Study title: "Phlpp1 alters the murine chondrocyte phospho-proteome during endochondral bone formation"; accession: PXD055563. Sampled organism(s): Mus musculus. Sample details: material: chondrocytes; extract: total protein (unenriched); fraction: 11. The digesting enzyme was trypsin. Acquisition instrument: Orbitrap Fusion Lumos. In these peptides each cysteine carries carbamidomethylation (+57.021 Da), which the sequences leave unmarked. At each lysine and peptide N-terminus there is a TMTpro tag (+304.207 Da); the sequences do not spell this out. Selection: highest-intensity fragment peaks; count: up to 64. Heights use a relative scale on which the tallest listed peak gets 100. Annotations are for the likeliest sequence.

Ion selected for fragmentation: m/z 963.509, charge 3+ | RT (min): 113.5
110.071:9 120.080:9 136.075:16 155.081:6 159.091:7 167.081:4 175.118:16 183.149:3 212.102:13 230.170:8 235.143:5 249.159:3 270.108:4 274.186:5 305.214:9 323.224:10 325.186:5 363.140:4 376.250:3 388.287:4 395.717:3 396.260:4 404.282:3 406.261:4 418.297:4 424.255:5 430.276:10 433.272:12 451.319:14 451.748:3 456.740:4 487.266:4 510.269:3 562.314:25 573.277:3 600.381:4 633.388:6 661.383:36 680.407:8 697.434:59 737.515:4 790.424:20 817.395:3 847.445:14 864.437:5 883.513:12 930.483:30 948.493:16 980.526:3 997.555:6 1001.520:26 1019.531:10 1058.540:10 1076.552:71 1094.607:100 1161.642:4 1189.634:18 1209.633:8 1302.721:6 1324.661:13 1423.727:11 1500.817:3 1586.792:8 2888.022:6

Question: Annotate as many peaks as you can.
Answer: y1 +R (175.118), y2 +V (274.186), y4 +GV (430.276), y6 +GI (600.381), y7 +P (697.434), y8 +W (883.513), y9 +N (997.555), y10 +P (1094.607), y11 +D (1209.633), y12 +D (1324.661), y13 +V (1423.727), y14 +Y (1586.792), b1 +Q (433.272), b2 +E (562.314), b3 +V (661.383), b4 +E (790.424), b5 +G (847.445), b6 +T (948.493), b7 +A (1019.531), b8 +G (1076.552), b9 +L (1189.634), b10 +L (1302.721), y7-NH3 (680.407), y9-NH3 (980.526), b6-H2O (930.483), b7-H2O (1001.520), b8-H2O (1058.540), a3 (633.388), a9 (1161.642), internal-PG (155.081), internal-PN (212.102), internal-PGIG (325.186), internal-PGIGV (424.255), immonium Y (136.075), immonium W (159.091), whole tag (305.214)

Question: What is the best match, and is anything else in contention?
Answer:
1. QEVEGTAGLLYVDDPNWPGIGVVR (0.99)

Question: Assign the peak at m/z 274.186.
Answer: Ion y2 is the peak at m/z 274.186: the last 2 residues (VR), charge 1+.

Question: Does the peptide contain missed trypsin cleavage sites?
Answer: None were missed.

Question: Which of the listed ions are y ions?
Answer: y1, y2, y4, y6, y7, y8, y9, y10, y11, y12, y13 and y14.

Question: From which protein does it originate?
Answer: Pyridoxal-dependent decarboxylase domain-containing protein 1 (Pdxdc1, Q99K01), residues 501 to 524.